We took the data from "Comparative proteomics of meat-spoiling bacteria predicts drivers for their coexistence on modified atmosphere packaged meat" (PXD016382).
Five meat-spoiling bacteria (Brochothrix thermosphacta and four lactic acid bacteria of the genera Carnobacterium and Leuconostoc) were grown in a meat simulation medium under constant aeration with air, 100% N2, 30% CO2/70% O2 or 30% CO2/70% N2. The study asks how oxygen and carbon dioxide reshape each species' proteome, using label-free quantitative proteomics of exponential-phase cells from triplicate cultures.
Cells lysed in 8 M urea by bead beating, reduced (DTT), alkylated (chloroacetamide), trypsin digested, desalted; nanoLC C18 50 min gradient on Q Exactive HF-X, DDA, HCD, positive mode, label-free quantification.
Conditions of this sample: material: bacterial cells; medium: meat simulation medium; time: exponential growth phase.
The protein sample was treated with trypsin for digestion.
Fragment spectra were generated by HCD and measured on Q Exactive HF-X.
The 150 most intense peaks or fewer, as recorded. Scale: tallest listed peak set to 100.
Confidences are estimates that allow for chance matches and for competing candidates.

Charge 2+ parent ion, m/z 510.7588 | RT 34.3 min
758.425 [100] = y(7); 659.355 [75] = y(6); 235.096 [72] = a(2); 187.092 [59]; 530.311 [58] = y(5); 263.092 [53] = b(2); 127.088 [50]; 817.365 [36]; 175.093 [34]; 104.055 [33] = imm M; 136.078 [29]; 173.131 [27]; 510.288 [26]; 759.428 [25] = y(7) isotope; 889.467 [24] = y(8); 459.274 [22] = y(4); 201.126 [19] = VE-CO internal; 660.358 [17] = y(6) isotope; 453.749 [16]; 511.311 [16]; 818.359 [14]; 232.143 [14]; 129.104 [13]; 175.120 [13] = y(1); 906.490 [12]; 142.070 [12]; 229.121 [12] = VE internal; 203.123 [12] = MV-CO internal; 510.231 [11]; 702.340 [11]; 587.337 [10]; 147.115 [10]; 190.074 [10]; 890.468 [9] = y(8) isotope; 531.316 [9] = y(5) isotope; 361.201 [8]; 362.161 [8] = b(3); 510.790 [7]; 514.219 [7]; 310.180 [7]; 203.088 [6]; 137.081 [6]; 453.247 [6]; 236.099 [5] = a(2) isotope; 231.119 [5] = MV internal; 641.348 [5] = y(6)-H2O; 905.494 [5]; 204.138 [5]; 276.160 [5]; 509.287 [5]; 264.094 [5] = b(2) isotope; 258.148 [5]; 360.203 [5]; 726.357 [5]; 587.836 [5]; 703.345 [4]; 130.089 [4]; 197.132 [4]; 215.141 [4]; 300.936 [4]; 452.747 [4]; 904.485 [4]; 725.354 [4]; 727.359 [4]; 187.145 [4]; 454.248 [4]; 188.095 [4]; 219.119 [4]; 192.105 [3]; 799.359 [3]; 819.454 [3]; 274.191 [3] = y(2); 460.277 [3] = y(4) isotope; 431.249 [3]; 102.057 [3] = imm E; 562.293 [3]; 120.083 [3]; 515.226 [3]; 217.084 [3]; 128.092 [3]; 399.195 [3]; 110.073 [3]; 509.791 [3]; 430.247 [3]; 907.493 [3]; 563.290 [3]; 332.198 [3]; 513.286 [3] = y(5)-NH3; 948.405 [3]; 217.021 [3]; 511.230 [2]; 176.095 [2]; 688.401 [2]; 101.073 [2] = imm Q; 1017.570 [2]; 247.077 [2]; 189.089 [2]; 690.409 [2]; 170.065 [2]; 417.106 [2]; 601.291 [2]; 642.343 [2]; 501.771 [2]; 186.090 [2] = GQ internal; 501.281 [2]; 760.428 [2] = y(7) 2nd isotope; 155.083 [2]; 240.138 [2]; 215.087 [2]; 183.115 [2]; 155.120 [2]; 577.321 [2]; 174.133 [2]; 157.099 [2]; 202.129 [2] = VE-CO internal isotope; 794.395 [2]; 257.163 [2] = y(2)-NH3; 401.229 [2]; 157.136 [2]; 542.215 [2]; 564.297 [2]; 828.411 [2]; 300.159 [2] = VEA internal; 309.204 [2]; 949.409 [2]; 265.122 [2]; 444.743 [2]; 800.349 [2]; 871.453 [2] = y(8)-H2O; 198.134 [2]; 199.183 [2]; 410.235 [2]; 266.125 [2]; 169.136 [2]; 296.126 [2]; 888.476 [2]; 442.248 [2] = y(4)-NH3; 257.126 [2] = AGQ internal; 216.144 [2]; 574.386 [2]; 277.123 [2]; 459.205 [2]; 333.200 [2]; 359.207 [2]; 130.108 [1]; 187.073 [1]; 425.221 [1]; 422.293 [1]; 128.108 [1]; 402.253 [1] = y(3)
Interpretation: MMVEAGQVR
Confidence: 99%
Mods: none; Molecular formula: C41H73N13O13S2; Calculated mass: 1019.4892 Da; Precursor mass error: +13.5 ppm; Matched intensity: 47%; Bond coverage: 8 of 8; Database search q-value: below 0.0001; Protein: LacI family DNA-binding transcriptional regulator (C122C_0556, A0A9Q3SY23); Position in protein: 114-122; Organism: Leuconostoc gasicomitatum; Order not shown by the fragments: none